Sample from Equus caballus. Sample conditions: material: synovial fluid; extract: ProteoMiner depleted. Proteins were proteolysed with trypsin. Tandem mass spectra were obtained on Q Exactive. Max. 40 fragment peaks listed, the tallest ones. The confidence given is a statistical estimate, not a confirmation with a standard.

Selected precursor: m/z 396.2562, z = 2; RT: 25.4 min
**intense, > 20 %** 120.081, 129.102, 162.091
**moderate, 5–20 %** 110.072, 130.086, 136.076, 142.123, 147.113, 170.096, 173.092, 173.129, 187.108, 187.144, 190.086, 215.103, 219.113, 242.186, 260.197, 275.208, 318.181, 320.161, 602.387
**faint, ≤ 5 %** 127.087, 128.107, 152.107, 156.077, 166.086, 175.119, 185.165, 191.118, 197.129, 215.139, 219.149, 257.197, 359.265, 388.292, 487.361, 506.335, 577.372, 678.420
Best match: LTAFVLK
Confidence: 99%
Other candidates: none found
Theoretical neutral mass: 790.4953 Da
Precursor error: +3.2 ppm
Bonds covered: 6 of 6
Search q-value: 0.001
Observed mass: 790.498 Da
Cleavage: one end was not made by the enzyme
Residues whose order the peaks leave open: none
Matched peaks: 120.081 Imm-F, 129.102 y1-H2O, 130.086 y1-NH3, 147.113 y1, 187.144 a2, 197.129 b2-H2O, 215.139 b2, 242.186 y2-H2O, 260.197 y2, 318.181 internal AFV, 320.161 internal TAF, 359.265 y3, 506.335 y4, 577.372 y5, 678.420 y6